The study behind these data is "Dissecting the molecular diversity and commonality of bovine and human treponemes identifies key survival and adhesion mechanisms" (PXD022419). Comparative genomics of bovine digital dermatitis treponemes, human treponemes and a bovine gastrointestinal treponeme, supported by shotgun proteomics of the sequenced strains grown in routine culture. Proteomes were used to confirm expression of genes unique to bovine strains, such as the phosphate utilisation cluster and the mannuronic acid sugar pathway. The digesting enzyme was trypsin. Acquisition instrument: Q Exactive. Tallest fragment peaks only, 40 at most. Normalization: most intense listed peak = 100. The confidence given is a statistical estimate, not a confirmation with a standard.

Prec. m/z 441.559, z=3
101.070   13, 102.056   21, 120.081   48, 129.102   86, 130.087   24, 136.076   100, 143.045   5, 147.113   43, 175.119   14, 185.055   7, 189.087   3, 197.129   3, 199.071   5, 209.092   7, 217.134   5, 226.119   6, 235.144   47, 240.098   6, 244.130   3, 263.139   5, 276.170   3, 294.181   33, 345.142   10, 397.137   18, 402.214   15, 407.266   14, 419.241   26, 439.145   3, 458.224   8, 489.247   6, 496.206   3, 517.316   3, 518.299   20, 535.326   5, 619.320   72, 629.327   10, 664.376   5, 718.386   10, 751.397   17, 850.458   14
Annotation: 147.113: y1 +K, 294.181: y2 +F, 407.266: y3 +L, 535.326: y4 +Q, 664.376: y5 +E, 751.397: y6 +S, 850.458: y7 +V, 129.102: y1-H2O, 130.087: y1-NH3, 276.170: y2-H2O, 517.316: y4-H2O, 518.299: y4-NH3, 345.142: internal-SEQ, 458.224: internal-DDKV, 101.070: immonium Q, 102.056: immonium E, 120.081: immonium F
Potential peptides:
1. NDDKVSEQLFK | high, 99%
PTMs: none
Chemical formula: C57H91N15O21
Backbone bonds with an ion: 7 of 10
Observed mass: 1321.655 Da
Order not fixed by the main ion series: N1-K4